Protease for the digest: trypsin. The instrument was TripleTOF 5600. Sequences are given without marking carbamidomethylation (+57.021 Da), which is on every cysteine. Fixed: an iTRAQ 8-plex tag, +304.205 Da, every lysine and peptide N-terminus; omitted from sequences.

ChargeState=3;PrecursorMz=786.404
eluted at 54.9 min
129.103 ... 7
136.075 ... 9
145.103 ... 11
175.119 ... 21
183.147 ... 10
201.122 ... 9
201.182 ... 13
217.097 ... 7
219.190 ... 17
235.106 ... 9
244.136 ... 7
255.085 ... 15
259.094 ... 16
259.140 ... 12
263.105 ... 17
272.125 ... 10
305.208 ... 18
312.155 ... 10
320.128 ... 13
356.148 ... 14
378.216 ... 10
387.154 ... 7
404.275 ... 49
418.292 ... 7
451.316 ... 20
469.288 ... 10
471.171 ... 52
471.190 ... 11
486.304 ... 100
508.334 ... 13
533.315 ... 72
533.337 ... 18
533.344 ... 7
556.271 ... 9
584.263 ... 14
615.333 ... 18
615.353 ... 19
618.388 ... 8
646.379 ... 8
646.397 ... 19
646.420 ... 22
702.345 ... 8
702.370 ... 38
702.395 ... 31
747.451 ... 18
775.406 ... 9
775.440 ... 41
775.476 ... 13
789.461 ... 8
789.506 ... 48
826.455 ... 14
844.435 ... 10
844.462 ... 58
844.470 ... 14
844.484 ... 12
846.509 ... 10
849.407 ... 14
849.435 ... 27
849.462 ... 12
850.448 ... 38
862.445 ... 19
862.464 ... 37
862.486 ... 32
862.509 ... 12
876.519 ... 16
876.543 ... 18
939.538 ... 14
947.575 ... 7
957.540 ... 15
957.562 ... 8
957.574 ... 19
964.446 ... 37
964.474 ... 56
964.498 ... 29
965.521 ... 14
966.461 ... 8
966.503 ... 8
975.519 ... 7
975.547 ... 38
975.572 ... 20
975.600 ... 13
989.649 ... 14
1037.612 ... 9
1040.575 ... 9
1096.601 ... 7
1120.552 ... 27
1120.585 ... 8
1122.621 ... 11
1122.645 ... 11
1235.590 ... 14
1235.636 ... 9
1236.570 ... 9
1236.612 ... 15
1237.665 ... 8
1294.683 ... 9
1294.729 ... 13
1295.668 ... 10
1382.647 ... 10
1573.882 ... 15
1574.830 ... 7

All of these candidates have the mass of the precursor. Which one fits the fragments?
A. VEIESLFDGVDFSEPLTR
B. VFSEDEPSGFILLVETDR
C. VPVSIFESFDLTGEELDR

Candidate A: VEIESLFDGVDFSEPLTR. b and y ions with a match: 18 for A, 2 for B and 3 for C.

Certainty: 0.99
Peaks accounted for: 175.12 is y1, 259.14 is y2-NH3, 272.13 is int DGV, 387.15 is int DGVD, 404.28 is b1, 486.30 is y4, 533.32 is b2, 615.35 is y5, 646.40 is b3, 702.37 is y6, 747.45 is a4, 775.44 is b4, 844.47 is b5-H2O, 849.44 is y7, 862.49 is b5, 947.58 is a6, 957.56 is b6-H2O, 964.47 is y8, 975.57 is b6, 1120.55 is y10, 1122.65 is b7, 1235.59 is y11, 1237.67 is b8, 1294.68 is b9, 1382.65 is y12